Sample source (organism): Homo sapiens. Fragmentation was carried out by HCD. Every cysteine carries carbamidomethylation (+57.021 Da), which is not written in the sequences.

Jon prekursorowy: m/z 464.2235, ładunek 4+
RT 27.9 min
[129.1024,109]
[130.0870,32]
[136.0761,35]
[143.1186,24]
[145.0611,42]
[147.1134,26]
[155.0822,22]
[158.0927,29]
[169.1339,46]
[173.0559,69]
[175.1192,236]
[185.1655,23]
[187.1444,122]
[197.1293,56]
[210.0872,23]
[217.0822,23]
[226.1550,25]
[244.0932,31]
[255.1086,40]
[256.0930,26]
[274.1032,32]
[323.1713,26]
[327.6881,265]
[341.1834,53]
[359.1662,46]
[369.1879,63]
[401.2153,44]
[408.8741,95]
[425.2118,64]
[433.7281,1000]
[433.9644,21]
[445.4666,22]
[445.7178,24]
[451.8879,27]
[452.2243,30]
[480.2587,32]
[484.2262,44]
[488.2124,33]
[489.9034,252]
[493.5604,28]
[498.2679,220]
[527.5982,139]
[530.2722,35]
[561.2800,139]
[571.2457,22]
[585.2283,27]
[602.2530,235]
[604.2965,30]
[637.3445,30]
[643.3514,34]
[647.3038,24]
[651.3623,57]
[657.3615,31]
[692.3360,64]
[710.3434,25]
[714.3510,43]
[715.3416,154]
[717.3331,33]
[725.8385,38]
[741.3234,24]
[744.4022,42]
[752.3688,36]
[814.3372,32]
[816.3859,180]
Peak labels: 145.0611 is a(2) | 158.0927 is y(1)-NH3 | 173.0559 is b(2) | 175.1192 is y(1) | 217.0822 is internal DT | 244.0932 is internal NE | 256.0930 is b(3)-H2O | 274.1032 is b(3) | 327.6881 is y(5)²⁺ | 359.1662 is internal SRD | 369.1879 is internal RDP | 401.2153 is y(3) | 408.8741 is y(10)³⁺ | 425.2118 is y(7)-NH3²⁺ | 433.7281 is y(7)²⁺ | 451.8879 is y(11)³⁺ | 452.2243 is y(11)³⁺ iso1 | 480.2587 is y(4)-H2O | 488.2124 is internal ESRD | 489.9034 is y(12)³⁺ | 498.2679 is y(4) | 527.5982 is y(13)³⁺ | 561.2800 is y(14)³⁺ | 604.2965 is y(10)-NH3²⁺ | 637.3445 is y(5)-NH3 | 692.3360 is internal PDRPPE | 725.8385 is y(12)-NH3²⁺ | 752.3688 is y(6)-NH3
Putative IDs:
1. GDTLNESRDPDRPPER | 99%
Matched intensity: 64%; Bonds covered: 10 of 15; Taxon: Homo sapiens; Measured neutral mass: 1852.865 Da; Residues the ladder does not order: G1-D2, S7-D9, P10-D11, P14-E15